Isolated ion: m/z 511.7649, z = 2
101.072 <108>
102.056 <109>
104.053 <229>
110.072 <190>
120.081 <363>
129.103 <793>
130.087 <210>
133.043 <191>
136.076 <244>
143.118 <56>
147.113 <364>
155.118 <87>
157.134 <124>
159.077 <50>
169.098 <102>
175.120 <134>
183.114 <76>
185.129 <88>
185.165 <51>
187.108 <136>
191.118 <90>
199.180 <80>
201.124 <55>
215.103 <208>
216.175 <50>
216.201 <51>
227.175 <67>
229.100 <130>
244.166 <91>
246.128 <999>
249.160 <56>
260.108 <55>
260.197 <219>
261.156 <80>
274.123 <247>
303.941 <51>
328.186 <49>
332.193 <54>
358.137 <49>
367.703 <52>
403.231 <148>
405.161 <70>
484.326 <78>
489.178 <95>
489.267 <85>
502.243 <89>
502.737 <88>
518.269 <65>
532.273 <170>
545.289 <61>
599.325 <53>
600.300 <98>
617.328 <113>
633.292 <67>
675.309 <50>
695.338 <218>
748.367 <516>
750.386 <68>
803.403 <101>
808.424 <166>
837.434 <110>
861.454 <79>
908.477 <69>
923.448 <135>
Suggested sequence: VDLYEAANK
Confidence: probable
Modifications: none | Chemical formula: C45H71N11O16 | Precursor mass error: +7.1 ppm | Intensity explained: 33% | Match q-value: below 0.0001 | Organism: Mus musculus | Order not fixed by the main ion series: none
Explained peaks:
y(1)-H2O 129.103
y(1) 147.113
immonium Y 136.076
y(6) 695.338
y(1)-NH3 130.087
b(2) 215.103
y(5) 532.273
y(7) 808.424
y(4) 403.231
a(2) 187.108
y(8) 923.448
immonium E 102.056
y(2) 261.156
y(3) 332.193
b(3) 328.186

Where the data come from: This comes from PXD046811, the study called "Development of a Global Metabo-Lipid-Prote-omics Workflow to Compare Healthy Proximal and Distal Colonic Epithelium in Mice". Species sampled: Mus musculus. Conditions of this sample: genotype: wild type; health: healthy. Enzymatic digestion was performed using trypsin. How were the spectra acquired? On Q Exactive HF-X, using HCD.